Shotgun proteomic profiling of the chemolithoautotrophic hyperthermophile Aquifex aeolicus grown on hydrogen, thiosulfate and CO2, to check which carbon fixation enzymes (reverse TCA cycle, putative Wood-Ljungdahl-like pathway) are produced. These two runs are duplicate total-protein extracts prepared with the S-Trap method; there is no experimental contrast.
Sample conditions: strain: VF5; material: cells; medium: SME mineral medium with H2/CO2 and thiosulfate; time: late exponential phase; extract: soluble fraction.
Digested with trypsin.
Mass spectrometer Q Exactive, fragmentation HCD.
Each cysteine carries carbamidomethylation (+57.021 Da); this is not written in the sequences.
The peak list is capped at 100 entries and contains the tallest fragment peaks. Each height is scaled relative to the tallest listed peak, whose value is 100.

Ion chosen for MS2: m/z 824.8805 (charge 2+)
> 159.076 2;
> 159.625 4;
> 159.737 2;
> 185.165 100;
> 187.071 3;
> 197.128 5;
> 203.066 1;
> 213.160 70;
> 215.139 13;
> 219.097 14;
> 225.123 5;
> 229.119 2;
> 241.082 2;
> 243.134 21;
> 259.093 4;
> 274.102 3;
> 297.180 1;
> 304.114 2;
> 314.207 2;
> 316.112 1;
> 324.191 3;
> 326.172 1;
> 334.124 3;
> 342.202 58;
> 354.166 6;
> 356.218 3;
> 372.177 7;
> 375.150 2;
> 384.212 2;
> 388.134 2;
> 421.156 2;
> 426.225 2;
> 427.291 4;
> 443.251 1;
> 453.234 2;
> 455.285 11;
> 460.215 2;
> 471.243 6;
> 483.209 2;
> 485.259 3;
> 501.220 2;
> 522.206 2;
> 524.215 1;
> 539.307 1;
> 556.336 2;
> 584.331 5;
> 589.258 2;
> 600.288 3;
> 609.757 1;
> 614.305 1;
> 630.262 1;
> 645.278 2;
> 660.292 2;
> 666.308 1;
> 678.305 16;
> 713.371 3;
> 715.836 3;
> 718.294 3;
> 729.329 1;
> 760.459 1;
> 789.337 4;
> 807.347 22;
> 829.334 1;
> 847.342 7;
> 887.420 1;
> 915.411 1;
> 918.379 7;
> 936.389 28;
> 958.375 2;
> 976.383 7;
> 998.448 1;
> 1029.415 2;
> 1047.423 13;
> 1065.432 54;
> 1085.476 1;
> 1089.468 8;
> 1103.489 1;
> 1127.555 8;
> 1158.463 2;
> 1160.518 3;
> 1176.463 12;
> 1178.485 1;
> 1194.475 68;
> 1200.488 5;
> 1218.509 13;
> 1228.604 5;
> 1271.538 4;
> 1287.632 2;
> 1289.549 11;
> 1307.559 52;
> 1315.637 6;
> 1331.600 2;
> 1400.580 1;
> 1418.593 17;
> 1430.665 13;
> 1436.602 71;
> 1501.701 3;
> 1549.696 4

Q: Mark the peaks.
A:
ion	m/z
y_2	219.10
y_3	334.12
y_4	421.16
y_5	522.21
y_6	678.31
y_7	807.35
y_8	936.39
y_9	1065.43
y_10	1194.48
y_11	1307.56
y_12	1436.60
y_13	1549.70
b_2	213.16
b_3	342.20
b_4	455.29
b_5	584.33
b_6	713.37
b_9	1127.56
b_10	1228.60
b_11	1315.64
b_12	1430.67
b_12++	715.84
b_13	1501.70
y_3-H2O	316.11
y_6-H2O	660.29
y_7-H2O	789.34
y_8-H2O	918.38
y_9-H2O	1047.42
y_9-H2O++	524.22
y_10-H2O	1176.46
y_11-H2O	1289.55
y_11-H2O++	645.28
y_12-H2O	1418.59
b_3-H2O	324.19
a_2	185.17
a_3	314.21
a_4	427.29
a_5	556.34
int. DA-CO	159.08
int. DA	187.07
int. SD	203.07
int. IE-CO	215.14
int. IE-H2O	225.12
int. EE-H2O	241.08
int. IE	243.13
int. EE	259.09
int. SDA	274.10
int. TSD	304.11
int. ELE-H2O	354.17
int. IEL	356.22
int. ELE	372.18
int. TSDA	375.15
int. EEE	388.13
int. RTSD	460.22
int. IELE	485.26
int. ELEE	501.22

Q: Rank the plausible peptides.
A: {"VIELEEEERTSDAE": "99%"}

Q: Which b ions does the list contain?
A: b2, b3, b4, b5, b6, b9, b10, b11, b12 and b13.

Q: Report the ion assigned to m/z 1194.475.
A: m/z 1194.475 corresponds to y_10, i.e. the last 10 residues (EEEERTSDAE), charge 1+.